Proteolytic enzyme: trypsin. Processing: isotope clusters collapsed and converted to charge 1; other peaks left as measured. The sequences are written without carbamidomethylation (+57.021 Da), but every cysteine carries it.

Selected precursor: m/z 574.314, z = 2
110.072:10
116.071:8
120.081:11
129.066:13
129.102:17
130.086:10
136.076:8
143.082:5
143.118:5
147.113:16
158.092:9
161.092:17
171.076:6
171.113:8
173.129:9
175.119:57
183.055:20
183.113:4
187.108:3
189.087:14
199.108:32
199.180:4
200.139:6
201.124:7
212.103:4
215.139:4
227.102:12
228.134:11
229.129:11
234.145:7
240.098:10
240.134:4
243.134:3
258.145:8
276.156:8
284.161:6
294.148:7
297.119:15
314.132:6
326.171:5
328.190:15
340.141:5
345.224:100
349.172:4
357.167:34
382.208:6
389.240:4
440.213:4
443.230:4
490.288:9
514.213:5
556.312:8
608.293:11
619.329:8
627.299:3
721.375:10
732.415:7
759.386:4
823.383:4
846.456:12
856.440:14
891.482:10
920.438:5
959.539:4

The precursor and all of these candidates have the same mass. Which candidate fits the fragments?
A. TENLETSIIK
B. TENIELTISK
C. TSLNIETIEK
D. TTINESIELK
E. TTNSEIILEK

Select C (TSLNIETIEK).

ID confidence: near certain, 99%
Peak labels: [(129.102, "y1-H2O"), (130.086, "y1-NH3"), (147.113, "y1"), (161.092, "a2"), (171.076, "b2-H2O"), (189.087, "b2"), (258.145, "y2-H2O"), (276.156, "y2"), (284.161, "b3-H2O"), (389.240, "y3"), (490.288, "y4"), (619.329, "y5"), (732.415, "y6"), (759.386, "b7"), (846.456, "y7"), (959.539, "y8")]